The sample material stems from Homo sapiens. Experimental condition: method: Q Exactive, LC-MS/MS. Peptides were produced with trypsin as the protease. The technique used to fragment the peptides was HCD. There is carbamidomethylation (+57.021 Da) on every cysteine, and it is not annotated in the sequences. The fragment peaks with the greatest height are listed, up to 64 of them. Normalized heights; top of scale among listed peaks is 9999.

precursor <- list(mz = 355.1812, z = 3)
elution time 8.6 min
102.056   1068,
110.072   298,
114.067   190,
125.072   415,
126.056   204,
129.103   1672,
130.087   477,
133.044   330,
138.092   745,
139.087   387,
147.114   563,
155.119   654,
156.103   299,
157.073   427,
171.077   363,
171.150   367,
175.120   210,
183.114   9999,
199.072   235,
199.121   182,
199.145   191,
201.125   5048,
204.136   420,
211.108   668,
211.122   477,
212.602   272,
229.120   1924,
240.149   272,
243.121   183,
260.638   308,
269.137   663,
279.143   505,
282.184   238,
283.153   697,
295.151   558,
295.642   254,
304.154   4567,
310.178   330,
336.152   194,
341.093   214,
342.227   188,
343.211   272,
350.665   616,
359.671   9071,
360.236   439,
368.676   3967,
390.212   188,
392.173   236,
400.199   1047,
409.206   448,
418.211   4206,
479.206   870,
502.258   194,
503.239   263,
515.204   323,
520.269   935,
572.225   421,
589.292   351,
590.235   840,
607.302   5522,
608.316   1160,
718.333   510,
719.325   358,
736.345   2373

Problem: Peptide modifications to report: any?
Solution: No modifications to list.

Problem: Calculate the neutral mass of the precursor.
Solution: In daltons, 1062.522, from (m/z − 1.00728) × 3.

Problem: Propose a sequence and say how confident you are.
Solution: {"EVVESCRGK": 0.99}

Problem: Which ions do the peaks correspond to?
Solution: {"y(1)": 147.11, "y(2)": 204.14, "y(3)": 360.24, "y(4)": 520.27, "y(4)++": 260.64, "y(5)": 607.30, "y(5)++": 304.15, "y(6)": 736.35, "y(6)++": 368.68, "y(7)++": 418.21, "y(7)+++": 279.14, "b(2)": 229.12, "y(1)-H2O": 129.10, "y(1)-NH3": 130.09, "y(3)-H2O": 342.23, "y(3)-NH3": 343.21, "y(4)-H2O": 502.26, "y(4)-NH3": 503.24, "y(5)-H2O": 589.29, "y(5)-H2O++": 295.15, "y(5)-NH3++": 295.64, "y(6)-H2O": 718.33, "y(6)-NH3": 719.33, "y(6)-H2O++": 359.67, "y(7)-H2O++": 409.21, "b(2)-H2O": 211.11, "b(3)-H2O": 310.18, "a(1)": 102.06, "a(2)": 201.13, "int VV-CO": 171.15, "int VV": 199.15, "imm C(cam)": 133.04}